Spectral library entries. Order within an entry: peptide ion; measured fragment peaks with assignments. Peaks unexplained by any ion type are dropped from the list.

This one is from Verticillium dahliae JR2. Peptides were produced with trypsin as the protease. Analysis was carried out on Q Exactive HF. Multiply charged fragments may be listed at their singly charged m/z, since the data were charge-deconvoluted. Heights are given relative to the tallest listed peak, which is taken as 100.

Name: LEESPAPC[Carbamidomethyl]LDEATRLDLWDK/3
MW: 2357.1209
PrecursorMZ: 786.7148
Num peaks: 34
169.0969 3 internal PA
185.0925 3 internal SP
199.0713 2 internal ES-18
215.1393 26 a2
217.0806 2 internal ES
243.1341 24 b2
256.1279 2 internal SPA
258.0899 7 internal PC[Carbamidomethyl]
262.1398 7 y2
328.1136 3 internal EES-18
346.1242 2 internal EES
371.1743 1 internal PC[Carbamidomethyl]L
372.1775 6 b3
415.1959 1 internal DLW
448.2181 5 y3
459.2094 3 b4
486.2016 4 internal PC[Carbamidomethyl]LD
561.3027 8 y4
676.3290 1 y5
1046.5522 1 y8
1049.4948 2 y18-18^2+
1117.5920 2 y9
1123.0200 1 y19^2+
1246.6394 5 y10
1361.6798 2 y11
1474.7468 5 y12
1634.7808 5 y13
1713.8182 5 y14-18
1731.8376 100 y14
1802.8726 11 y15
1899.9276 38 y16
1986.9652 10 y17
2098.9824 3 y18-17
2116.0027 6 y18
Confidence: 99%

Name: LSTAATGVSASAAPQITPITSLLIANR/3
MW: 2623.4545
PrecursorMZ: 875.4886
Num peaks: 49
183.1494 6 internal PI-28
197.1278 2 internal IT-18
198.1237 2 internal PQ-28
201.1232 2 b2
211.1442 4 internal PI
215.1382 2 internal IT
226.1189 24 internal PQ
284.1615 3 b3-18
289.1612 3 y2
294.1807 1 internal ITP-18
297.1555 1 internal APQ
312.1913 3 internal ITP
331.1622 3 internal STAA
339.2028 12 internal PQI
355.1949 2 b4-18
360.1990 8 y3
410.2406 2 internal APQI
412.2539 2 internal LIAN
426.2332 1 b5-18
440.2510 12 internal PQIT
444.2440 2 b5
473.2853 7 y4
527.2786 2 b6-18
545.2863 2 b6
584.3058 2 b7-18
586.3683 8 y5
599.8597 2 y11^2+
602.3182 1 b7
625.3898 1 internal PITSLL
683.3747 4 b8-18
699.4568 3 y6
701.3779 3 b8
760.4405 1 y14-17^2+
768.9608 5 y14^2+
786.4846 5 y7
788.4124 1 b9
841.4421 3 b10-18
887.5349 16 y8
928.4678 2 b11-18
999.4973 2 b12-18
1070.5612 7 b13-18
1088.5587 6 b13
1097.6676 100 y10
1198.7159 30 y11
1311.7990 10 y12
1439.8477 1 y13
1519.8594 1 y14-17
1536.9094 14 y14
1607.9292 1 y15
Confidence: 99%

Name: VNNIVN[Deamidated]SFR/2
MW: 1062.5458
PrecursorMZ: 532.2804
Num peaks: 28
86.0971 22 Imm-L/I
87.0562 10 Imm-N
120.0812 31 Imm-F
158.0927 2 y1-17
175.1189 14 y1
186.1237 9 a2
197.0922 15 b2-17
200.1397 16 internal NI-28
214.1187 60 b2
228.1352 8 internal NI
229.0929 21 internal NN
300.1681 3 a3
305.1634 2 y2-17
311.1365 11 b3-17
322.1882 4 y2
327.2030 3 internal NIV
328.1615 43 b3
342.1773 4 internal NNI
409.2191 71 y3
413.2485 8 a4
424.2217 2 b4-17
441.2436 3 b4
524.2456 62 y4
606.2917 4 y5-17
623.3159 100 y5
736.4028 19 y6
850.4415 30 y7
964.4909 5 y8
Confidence: 99%

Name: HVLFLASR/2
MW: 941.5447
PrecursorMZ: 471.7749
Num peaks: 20
72.0815 6 Imm-V
86.0971 14 Imm-L/I
110.0717 78 Imm-H
120.0810 2 Imm-F
158.0928 2 y1-17
175.1191 15 y1
209.1400 100 a2
237.1347 54 b2
245.1235 3 y2-17
261.1581 7 internal LF
316.1629 3 y3-17
332.2076 19 b3-18
333.1877 1 y3
350.2226 5 b3
374.2418 2 internal LFL
429.2428 2 y4-17
462.7699 2 prec-18^2+
593.3418 20 y5
706.4249 95 y6
805.4929 30 y7
Confidence: 90%